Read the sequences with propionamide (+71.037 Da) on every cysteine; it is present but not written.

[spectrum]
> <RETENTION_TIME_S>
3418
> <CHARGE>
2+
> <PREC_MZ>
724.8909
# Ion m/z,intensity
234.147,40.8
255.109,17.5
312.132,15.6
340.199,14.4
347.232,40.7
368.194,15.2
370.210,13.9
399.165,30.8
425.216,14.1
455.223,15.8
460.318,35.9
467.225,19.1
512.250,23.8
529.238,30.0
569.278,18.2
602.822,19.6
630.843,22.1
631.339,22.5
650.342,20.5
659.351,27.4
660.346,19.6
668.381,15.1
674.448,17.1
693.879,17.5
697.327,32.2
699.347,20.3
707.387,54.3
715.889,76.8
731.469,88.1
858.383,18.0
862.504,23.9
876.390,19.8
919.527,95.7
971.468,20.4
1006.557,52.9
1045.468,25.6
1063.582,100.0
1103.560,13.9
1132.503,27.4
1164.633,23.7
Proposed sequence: LGGGTGSGMGTLLISK
Posterior probability: 0.50
Could also be: LGGGTGSGMGTLLLSK (prob. 0.50)
These differ only by I and L, which have the same mass.
What each peak is for the leading candidate: 234.147 = y2 | 347.232 = y3 | 368.194 = b5-H2O | 425.216 = b6-H2O | 460.318 = y4 | 512.250 = b7-H2O | 569.278 = b8-H2O | 602.822 = y13-NH3 2+ | 630.843 = y14-H2O 2+ | 631.339 = y14-H2O 2+ iso1 | 659.351 = y15-H2O 2+ | 674.448 = y6 | 715.889 = parent-H2O 2+ | 731.469 = y7 | 858.383 = b11-H2O | 862.504 = y8 | 876.390 = b11 | 919.527 = y9 | 971.468 = b12-H2O | 1006.557 = y10 | 1063.582 = y11 | 1164.633 = y12

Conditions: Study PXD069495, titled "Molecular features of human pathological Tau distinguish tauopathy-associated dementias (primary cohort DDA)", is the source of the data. This one is from Homo sapiens. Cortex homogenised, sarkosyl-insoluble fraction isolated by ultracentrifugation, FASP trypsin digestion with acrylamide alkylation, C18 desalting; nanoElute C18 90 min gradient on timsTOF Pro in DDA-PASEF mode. The sample: material: cerebral cortex; clinical group: chronic traumatic encephalopathy; extract: sarkosyl-insoluble fraction. The peptides result from digestion with trypsin. The spectra were recorded on timsTOF Pro.